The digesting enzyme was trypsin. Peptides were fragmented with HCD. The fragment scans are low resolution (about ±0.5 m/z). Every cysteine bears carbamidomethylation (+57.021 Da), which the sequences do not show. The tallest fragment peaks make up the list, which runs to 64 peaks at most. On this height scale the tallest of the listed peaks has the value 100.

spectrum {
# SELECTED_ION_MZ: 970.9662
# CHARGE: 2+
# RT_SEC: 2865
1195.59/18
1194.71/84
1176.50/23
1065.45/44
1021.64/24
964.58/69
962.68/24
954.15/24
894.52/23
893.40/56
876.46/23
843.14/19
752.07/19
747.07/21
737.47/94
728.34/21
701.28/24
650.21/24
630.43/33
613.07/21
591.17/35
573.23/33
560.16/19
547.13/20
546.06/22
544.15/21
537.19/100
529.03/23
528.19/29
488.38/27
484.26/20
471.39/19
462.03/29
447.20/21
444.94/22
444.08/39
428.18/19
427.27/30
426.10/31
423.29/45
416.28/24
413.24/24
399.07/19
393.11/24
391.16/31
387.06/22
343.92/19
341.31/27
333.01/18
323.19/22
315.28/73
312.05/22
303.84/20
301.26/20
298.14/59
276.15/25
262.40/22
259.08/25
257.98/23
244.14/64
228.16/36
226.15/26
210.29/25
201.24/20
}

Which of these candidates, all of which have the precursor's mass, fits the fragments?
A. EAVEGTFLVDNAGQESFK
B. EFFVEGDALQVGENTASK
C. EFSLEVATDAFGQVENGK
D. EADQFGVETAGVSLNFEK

EADQFGVETAGVSLNFEK, choice D. b and y ion matches: 2 for A, 0 for B, 2 for C and 14 for D.

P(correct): 0.99
Assignments:
mz,ion
276.15,y2+
423.29,y3+
537.19,y4+
650.21,y5+
737.47,y6+
893.40,y8+
964.58,y9+
1065.45,y10+
1194.71,y11+
444.08,b4+
591.17,b5+
259.08,y2-NH3+
426.10,b4-H2O+
573.23,b5-H2O+
876.46,b8+ or y8-NH3+
1176.50,y11-H2O+ or a12+
894.52,y8+ iso1
1195.59,y11+ iso1